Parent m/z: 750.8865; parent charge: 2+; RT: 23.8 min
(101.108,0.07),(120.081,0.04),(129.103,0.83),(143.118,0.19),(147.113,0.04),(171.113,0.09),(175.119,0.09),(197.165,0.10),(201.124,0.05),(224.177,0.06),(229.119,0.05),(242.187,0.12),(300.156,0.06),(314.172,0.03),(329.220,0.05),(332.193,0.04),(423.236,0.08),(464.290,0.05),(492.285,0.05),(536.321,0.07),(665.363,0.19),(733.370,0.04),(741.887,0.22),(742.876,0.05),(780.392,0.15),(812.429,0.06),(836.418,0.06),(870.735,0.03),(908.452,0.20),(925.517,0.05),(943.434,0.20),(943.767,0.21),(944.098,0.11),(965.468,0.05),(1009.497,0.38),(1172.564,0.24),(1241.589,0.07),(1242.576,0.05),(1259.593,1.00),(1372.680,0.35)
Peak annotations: y1 +R (175.119) | y3 +TF (423.236) | y4 +I (536.321) | y5 +E (665.363) | y6 +D (780.392) | y7 +Q (908.452) | y8 +T (1009.497) | y9 +Y (1172.564) | y10 +S (1259.593) | y11 +L (1372.680) | b2 +KL (242.187) | b3 +S (329.220) | b4 +Y (492.285) | b7 +TQD (836.418) | b8 +E (965.468) | y10-H2O (1241.589) | y10-NH3 (1242.576) | b2-H2O (224.177) | a1 (101.108) | a4 (464.290) | p-H2O 2+ (741.887) | internal LS (201.124) | immonium F (120.081)
Best hit: KLSYTQDEITFR - 90%
Intensity explained: 63%; Bond coverage: 10 of 11; Protein match: Pyruvate carboxylase subunit A (pycA, Q6M0D0); Protein positions: 319-330; Precursor neutral mass: 1499.758 Da

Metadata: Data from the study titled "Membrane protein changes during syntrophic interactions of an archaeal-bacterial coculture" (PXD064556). Species in the dataset: Nitratidesulfovibrio vulgaris str. Hildenborough and Methanococcus maripaludis S2. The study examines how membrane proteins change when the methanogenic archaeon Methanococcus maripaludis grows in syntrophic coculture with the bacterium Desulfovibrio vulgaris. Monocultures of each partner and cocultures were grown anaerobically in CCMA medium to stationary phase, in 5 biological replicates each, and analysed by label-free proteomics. The sample: treatment: monoculture; material: whole cells; medium: CCMA medium, anaerobic, 37 °C; time: stationary phase. Digest: trypsin. The instrument was Orbitrap Exploris 480, and the fragmentation method was HCD.